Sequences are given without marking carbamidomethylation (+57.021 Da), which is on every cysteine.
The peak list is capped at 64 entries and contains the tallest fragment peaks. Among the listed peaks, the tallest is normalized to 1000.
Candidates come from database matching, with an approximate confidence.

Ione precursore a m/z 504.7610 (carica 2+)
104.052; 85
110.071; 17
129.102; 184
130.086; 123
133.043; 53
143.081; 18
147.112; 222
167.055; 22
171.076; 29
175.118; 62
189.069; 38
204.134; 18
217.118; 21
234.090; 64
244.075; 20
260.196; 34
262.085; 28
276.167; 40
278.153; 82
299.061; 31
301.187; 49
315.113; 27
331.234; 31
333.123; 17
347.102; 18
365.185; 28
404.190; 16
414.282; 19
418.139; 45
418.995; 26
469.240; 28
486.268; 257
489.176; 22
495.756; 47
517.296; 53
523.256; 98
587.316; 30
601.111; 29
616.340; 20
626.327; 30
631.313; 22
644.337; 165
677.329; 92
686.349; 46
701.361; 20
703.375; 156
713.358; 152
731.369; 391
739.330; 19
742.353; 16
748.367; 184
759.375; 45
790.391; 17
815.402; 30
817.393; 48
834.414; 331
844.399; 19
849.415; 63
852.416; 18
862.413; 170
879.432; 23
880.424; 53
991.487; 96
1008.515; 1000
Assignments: no ion series assigned
Plausible peptides: unidentified
Precursor neutral mass: 1007.507 Da

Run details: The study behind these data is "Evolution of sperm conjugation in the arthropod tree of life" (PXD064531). Recorded for this sample: organism: Cuerna striata; material: spermatostyles (pooled from several males); extract: SDS-PAGE gel slice, in-gel tryptic digest; fraction: gel slice 4. For digestion, trypsin was used. Instrument of acquisition: Orbitrap Fusion Lumos.